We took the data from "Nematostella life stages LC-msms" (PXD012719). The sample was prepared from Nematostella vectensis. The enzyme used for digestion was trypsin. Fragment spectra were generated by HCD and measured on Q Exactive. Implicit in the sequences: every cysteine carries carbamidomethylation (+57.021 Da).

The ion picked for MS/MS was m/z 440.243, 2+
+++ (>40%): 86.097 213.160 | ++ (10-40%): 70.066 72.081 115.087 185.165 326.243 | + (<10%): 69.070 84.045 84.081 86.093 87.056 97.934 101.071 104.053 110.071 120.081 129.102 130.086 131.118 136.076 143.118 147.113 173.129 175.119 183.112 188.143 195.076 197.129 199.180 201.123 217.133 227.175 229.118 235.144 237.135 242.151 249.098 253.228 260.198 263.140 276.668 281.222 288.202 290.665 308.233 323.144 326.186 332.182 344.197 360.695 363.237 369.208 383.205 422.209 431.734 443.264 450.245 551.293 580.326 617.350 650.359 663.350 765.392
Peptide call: VYIEDLK
Certainty: 70%
Next best: none of these (confidence 30%)
Measured neutral mass: 878.471 Da
Annotated peaks:
y1	147.113
y2	260.198
y5	617.350
b2	263.140
y1-H2O	129.102
y1-NH3	130.086
a2	235.144
p-NH3(2+)	431.734
imm(V)	72.081
imm(E-H2O)	84.045
imm(K-NH3)	84.081
imm(L/I)	86.097
imm(Y)	136.076